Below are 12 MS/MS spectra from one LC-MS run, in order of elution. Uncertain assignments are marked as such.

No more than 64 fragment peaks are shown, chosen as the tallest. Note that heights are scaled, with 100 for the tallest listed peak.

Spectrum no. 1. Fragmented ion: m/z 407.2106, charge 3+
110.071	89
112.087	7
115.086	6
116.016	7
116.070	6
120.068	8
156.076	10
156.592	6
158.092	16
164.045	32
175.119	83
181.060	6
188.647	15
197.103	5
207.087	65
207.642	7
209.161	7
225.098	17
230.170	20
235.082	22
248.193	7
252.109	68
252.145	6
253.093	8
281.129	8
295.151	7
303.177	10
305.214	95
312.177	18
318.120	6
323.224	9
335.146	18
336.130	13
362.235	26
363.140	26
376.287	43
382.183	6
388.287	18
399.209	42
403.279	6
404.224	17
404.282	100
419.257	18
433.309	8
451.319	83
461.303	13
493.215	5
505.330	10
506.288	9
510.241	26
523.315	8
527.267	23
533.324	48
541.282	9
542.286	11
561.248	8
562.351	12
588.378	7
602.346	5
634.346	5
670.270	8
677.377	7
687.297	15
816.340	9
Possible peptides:
1) [TMTpro]-VEC[Carbamidomethyl]QSHR (confidence 0.99)
Explained intensity: 56%
Taxon: Mus musculus
Peak identities:
- imm(H), 110.071
- imm(R-NH3), 112.087
- y2^2, 156.592
- y1-NH3, 158.092
- y1, 175.119
- internal SH-CO, 197.103
- internal SH-H2O, 207.087
- internal SH, 225.098
- y2-NH3, 295.151
- tag ion, 305.214
- y2, 312.177
- y5-H2O^2, 335.146
- a1, 376.287
- y3-NH3, 382.183
- y3, 399.209
- b1, 404.282
- a2, 505.330
- y4-NH3, 510.241
- y4, 527.267
- b2, 533.324
- y5-NH3, 670.270
- y5, 687.297
- y6, 816.340

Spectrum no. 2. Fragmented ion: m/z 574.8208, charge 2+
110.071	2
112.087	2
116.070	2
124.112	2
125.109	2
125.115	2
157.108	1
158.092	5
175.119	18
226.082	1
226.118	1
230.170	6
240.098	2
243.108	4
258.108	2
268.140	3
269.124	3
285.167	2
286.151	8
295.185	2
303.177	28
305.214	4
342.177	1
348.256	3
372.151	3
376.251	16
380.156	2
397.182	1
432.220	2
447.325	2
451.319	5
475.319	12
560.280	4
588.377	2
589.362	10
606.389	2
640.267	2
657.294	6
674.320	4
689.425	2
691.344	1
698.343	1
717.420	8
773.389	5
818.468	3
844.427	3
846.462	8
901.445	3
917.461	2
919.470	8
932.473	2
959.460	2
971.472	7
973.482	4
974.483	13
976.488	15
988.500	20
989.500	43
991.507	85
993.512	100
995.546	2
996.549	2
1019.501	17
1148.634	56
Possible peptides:
1) [TMTpro]-AVNQEQR (confidence 0.99)
Explained intensity: 36%
Taxon: Mus musculus
Peak identities:
- imm(R-NH3), 112.087
- y1-H2O, 157.108
- y1-NH3, 158.092
- y1, 175.119
- y2-H2O, 285.167
- y2-NH3, 286.151
- y2, 303.177
- tag ion, 305.214
- internal VNQ, 342.177
- a1, 348.256
- internal NQE, 372.151
- b1, 376.251
- y3, 432.220
- a2, 447.325
- b2, 475.319
- y4, 560.280
- b3, 589.362
- y5-NH3, 657.294
- y5, 674.320
- a4, 689.425
- b4, 717.420
- y6, 773.389
- a5, 818.468
- b5, 846.462
- precursor, 1148.634

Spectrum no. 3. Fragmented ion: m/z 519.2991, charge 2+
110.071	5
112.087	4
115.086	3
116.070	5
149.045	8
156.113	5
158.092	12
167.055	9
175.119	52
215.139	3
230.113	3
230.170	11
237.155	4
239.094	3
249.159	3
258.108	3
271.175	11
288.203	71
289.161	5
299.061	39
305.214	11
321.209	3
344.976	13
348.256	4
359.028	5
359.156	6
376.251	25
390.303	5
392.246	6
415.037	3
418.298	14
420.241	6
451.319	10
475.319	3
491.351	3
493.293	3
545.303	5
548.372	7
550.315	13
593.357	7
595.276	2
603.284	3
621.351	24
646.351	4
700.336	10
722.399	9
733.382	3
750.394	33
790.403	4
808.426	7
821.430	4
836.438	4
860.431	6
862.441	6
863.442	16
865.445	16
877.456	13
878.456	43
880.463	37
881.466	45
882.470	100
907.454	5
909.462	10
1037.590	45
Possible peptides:
1) [TMTpro]-SGTAELR (confidence 0.45)
2) [TMTpro]-SGTAEIR (confidence 0.45)
3) [TMTpro]-STGAELR (confidence 0.10)
Peak identities (best match):
- imm(R-NH3), 112.087
- y1-NH3, 158.092
- y1, 175.119
- internal GTA, 230.113
- y2-NH3, 271.175
- y2, 288.203
- tag ion, 305.214
- internal GTAE, 359.156
- b1, 392.246
- b3, 550.315
- a4, 593.357
- b4, 621.351
- y6, 646.351
- a5, 722.399
- b5, 750.394
- precursor, 1037.590

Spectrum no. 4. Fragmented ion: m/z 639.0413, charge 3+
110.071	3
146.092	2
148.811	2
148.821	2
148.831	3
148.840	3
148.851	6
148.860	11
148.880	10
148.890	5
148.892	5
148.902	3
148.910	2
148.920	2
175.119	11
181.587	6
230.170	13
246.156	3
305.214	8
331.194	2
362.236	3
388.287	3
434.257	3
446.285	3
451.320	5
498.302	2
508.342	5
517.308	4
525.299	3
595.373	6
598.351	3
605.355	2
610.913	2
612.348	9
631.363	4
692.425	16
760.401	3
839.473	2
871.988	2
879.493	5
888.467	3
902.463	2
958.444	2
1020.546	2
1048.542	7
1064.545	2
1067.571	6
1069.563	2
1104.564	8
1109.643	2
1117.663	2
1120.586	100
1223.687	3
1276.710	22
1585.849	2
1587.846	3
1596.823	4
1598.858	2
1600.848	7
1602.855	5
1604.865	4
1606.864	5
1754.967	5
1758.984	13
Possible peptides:
1) [TMTpro]-EK[TMTpro]ENNPSGK[TMTpro] (confidence 0.90)
Explained intensity: 15%
Taxon: Mus musculus
Peak identities:
- tag ion, 305.214
- b1, 434.257
- y1, 451.320
- b3^2, 498.302
- y2, 508.342
- y3, 595.373
- b5^2, 612.348
- y4, 692.425
- b4, 1109.643
- b5, 1223.687

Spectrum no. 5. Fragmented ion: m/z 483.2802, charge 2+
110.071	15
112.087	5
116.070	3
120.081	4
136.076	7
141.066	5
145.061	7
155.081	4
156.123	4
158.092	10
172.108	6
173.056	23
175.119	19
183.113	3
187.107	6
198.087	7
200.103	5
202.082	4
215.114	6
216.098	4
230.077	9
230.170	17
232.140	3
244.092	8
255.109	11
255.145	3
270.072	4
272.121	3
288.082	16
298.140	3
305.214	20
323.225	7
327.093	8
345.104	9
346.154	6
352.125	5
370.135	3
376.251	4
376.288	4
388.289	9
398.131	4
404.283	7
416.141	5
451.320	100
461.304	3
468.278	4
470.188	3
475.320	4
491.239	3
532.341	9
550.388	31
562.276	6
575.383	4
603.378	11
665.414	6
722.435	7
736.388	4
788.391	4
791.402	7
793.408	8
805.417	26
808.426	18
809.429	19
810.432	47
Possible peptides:
1) [TMTpro]-VAGAMGR (confidence 0.90)
Explained intensity: 18%
Taxon: Mus musculus
Peak identities:
- imm(R-NH3), 112.087
- y1-NH3, 158.092
- y1, 175.119
- y2-NH3, 215.114
- y2, 232.140
- tag ion, 305.214
- y3-NH3, 346.154
- a1, 376.288
- b1, 404.283
- b2, 475.320
- y5, 491.239
- b3, 532.341
- y6, 562.276
- a4, 575.383
- b4, 603.378

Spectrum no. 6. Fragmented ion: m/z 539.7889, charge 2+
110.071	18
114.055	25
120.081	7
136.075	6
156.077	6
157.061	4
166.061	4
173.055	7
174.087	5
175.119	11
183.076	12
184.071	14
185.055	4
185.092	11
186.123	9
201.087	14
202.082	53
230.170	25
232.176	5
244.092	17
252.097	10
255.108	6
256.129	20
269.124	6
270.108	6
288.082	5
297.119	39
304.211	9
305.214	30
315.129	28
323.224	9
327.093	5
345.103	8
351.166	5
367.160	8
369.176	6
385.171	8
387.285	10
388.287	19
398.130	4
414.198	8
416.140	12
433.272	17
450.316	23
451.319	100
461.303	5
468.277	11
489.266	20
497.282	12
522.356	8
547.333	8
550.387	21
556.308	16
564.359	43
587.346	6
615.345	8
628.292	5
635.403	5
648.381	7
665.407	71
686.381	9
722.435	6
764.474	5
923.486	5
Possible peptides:
1) [Acetyl]-AAGDGDVK[TMTpro] (confidence 0.99)
Explained intensity: 24%
Taxon: Mus musculus
Peak identities:
- b1, 114.055
- b2, 185.092
- internal AGD, 244.092
- internal DGD, 288.082
- tag ion, 305.214
- internal GDGD, 345.103
- y1, 451.319
- y2, 550.387
- y4, 722.435

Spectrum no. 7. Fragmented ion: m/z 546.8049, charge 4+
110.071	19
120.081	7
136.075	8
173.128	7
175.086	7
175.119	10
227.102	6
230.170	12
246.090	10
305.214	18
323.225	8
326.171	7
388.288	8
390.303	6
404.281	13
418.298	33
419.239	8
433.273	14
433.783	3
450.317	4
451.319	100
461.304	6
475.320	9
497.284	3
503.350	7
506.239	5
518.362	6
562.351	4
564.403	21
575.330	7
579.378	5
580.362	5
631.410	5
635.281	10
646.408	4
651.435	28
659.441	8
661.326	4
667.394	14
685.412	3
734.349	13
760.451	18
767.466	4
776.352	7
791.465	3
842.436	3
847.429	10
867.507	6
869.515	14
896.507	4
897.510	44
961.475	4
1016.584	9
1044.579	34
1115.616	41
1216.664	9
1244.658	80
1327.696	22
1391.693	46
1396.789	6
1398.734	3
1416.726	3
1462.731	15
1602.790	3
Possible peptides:
1) [TMTpro]-VVQEHFAEM[Oxidation]AASLK[TMTpro] (confidence 0.99)
Explained intensity: 64%
Taxon: Mus musculus
Peak identities:
- imm(H), 110.071
- imm(F), 120.081
- tag ion, 305.214
- b1, 404.281
- y1, 451.319
- b2, 503.350
- y2, 564.403
- b3, 631.410
- y3, 651.435
- b4, 760.451
- a5, 869.515
- b5, 897.510
- a6, 1016.584
- b6, 1044.579
- b7, 1115.616
- a8, 1216.664
- b8, 1244.658
- b9-CH4SO, 1327.696
- b9, 1391.693
- b10-CH4SO, 1398.734
- b10, 1462.731
- b12-H2O, 1602.790

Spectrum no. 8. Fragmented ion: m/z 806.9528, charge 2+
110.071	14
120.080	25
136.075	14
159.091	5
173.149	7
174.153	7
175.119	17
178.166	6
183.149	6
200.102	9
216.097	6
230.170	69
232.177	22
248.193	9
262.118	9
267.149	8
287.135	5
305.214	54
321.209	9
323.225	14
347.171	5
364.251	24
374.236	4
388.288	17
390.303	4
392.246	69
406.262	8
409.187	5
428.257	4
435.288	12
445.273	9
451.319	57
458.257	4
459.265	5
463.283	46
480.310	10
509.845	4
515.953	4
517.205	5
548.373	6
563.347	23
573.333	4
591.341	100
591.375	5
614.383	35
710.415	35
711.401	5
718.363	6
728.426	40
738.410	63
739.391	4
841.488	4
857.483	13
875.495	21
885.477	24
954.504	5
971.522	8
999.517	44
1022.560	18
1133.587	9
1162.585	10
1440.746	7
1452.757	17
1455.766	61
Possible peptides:
1) [TMTpro]-SAQFFNYK[TMTpro] (confidence 0.99)
Explained intensity: 67%
Peak identities:
- imm(F), 120.080
- imm(Y), 136.075
- internal AQ, 200.102
- internal FN, 262.118
- tag ion, 305.214
- internal AQF, 347.171
- a1, 364.251
- b1, 392.246
- internal FFN, 409.187
- a2, 435.288
- b2-H2O, 445.273
- y1, 451.319
- b2, 463.283
- a3, 563.347
- b3-H2O, 573.333
- b3, 591.341
- y2, 614.383
- y3-H2O, 710.415
- y3-NH3, 711.401
- y3, 728.426
- b4, 738.410
- y4-H2O, 857.483
- y4, 875.495
- b5, 885.477
- a6, 971.522
- b6, 999.517
- y5, 1022.560
- y6-NH3, 1133.587
- b7, 1162.585

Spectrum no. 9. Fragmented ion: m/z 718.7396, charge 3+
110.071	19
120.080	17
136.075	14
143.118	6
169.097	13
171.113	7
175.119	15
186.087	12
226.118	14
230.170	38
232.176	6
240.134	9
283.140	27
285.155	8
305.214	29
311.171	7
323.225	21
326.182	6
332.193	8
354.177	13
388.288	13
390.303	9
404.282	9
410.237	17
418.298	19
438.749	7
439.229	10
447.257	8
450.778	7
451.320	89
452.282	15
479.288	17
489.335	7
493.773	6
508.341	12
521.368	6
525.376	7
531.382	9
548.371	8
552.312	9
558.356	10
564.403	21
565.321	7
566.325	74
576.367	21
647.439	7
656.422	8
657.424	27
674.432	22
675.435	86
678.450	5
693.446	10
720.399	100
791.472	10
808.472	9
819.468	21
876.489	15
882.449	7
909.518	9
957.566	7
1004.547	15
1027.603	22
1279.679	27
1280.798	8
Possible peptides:
1) [TMTpro]-FNPGVGQVAATDEIK[TMTpro] (confidence 0.99)
Explained intensity: 51%
Taxon: Mus musculus
Peak identities:
- imm(F), 120.080
- internal VA-CO, 143.118
- internal VA, 171.113
- internal GQ, 186.087
- internal VGQ, 285.155
- tag ion, 305.214
- internal PGVG, 311.171
- internal PGVGQ, 439.229
- y1, 451.320
- b1, 452.282
- y2, 564.403
- b2, 566.325
- y3-H2O, 675.435
- y3, 693.446
- b4, 720.399
- a5, 791.472
- y4, 808.472
- b5, 819.468
- b6, 876.489
- y5, 909.518
- b7, 1004.547

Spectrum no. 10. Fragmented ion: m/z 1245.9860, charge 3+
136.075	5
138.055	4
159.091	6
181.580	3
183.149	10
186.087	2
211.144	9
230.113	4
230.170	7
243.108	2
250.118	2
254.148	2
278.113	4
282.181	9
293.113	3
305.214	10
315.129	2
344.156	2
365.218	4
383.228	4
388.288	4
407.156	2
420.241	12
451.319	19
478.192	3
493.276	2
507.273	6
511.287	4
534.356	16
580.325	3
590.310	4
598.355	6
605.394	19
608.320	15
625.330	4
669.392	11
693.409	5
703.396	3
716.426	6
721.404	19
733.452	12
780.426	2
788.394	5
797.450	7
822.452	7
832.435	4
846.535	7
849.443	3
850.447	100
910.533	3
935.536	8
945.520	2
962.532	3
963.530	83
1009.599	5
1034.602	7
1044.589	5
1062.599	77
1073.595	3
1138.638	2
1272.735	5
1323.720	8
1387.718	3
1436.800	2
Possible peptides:
1) [TMTpro]-DSTLELVPIATQNYEAWLGQEYLQAM[Oxidation]K[TMTpro] (confidence 0.99)
Explained intensity: 93%
Taxon: Mus musculus
Peak identities:
- imm(Y), 136.075
- imm(W), 159.091
- internal PI-CO, 183.149
- internal GQ, 186.087
- internal PI, 211.144
- internal TQ, 230.113
- internal QN, 243.108
- internal NY-CO, 250.118
- internal NY, 278.113
- internal PIA, 282.181
- internal YE, 293.113
- tag ion, 305.214
- internal GQE, 315.129
- internal TQN, 344.156
- internal PIAT, 383.228
- internal NYE, 407.156
- b1, 420.241
- y1, 451.319
- internal NYEA, 478.192
- b2, 507.273
- internal PIATQ, 511.287
- y2-CH4SO, 534.356
- a3, 580.325
- b3-H2O, 590.310
- y2, 598.355
- y3-CH4SO, 605.394
- b3, 608.320
- internal PIATQN, 625.330
- y3, 669.392
- a4, 693.409
- b4-H2O, 703.396
- b4, 721.404
- y4-CH4SO, 733.452
- y4-NH3, 780.426
- y4, 797.450
- a5, 822.452
- b5-H2O, 832.435
- y5-CH4SO, 846.535
- b5, 850.447
- y5, 910.533
- a6, 935.536
- b6-H2O, 945.520
- b6, 963.530
- y6-CH4SO, 1009.599
- a7, 1034.602
- b7-H2O, 1044.589
- b7, 1062.599
- y6, 1073.595
- y7-CH4SO, 1138.638
- b9, 1272.735
- y9-CH4SO, 1323.720
- y9, 1387.718
- y10-CH4SO, 1436.800

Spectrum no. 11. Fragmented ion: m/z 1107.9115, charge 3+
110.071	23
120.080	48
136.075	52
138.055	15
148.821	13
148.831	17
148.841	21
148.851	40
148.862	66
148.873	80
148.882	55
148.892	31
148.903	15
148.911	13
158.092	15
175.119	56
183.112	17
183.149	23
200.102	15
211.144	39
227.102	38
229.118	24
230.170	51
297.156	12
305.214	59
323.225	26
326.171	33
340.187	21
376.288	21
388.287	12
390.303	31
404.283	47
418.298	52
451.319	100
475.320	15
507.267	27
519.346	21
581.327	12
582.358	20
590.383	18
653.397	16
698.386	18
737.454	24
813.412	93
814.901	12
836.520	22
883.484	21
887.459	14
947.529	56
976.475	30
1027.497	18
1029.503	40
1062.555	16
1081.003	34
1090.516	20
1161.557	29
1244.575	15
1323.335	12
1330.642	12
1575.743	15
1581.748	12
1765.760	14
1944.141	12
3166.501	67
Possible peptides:
1) [TMTpro]-VYMDYNATTPLEPEVIQAVTEAMK[TMTpro] (confidence 0.90)
Explained intensity: 30%
Taxon: Mus musculus
Peak identities:
- imm(Y), 136.075
- tag ion, 305.214
- internal PEV, 326.171
- internal PLE, 340.187
- a1, 376.288
- b1, 404.283
- y1, 451.319
- y2, 582.358
- y3, 653.397
- b3, 698.386
- b4, 813.412
- y5, 883.484
- b5, 976.475
- b6, 1090.516
- b7, 1161.557

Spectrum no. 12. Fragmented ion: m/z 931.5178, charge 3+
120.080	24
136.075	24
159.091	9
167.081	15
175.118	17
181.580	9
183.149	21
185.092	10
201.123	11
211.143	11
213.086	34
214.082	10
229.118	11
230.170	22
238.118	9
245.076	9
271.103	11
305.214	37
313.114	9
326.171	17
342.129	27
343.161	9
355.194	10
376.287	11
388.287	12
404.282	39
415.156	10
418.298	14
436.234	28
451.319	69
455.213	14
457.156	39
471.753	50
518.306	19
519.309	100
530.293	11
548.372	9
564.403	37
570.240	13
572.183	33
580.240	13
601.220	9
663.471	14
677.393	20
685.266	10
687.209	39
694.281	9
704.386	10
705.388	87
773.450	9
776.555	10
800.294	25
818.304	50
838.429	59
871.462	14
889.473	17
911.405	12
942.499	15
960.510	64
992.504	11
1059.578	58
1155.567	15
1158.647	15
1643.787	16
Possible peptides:
1) [TMTpro]-VSSMEPGYFDNLASTLLVLK[TMTpro] (confidence 0.90)
Explained intensity: 26%
Taxon: Mus musculus
Peak identities:
- imm(F), 120.080
- imm(Y), 136.075
- tag ion, 305.214
- internal DNL, 343.161
- a1, 376.287
- b1, 404.282
- y1, 451.319
- y2, 564.403
- internal PGYFD, 580.240
- y3, 663.471
- internal PGYFDN, 694.281
- y4, 776.555
- b5, 838.429
- b7, 992.504
- b8, 1155.567

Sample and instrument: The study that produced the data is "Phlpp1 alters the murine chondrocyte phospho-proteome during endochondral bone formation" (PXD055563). Biological source: Mus musculus. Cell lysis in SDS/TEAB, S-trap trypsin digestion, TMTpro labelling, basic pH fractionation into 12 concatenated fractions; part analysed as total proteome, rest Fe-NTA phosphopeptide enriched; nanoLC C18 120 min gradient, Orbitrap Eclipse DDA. Recorded for this sample: material: chondrocytes; extract: total protein (unenriched); fraction: 05. The digesting enzyme was trypsin.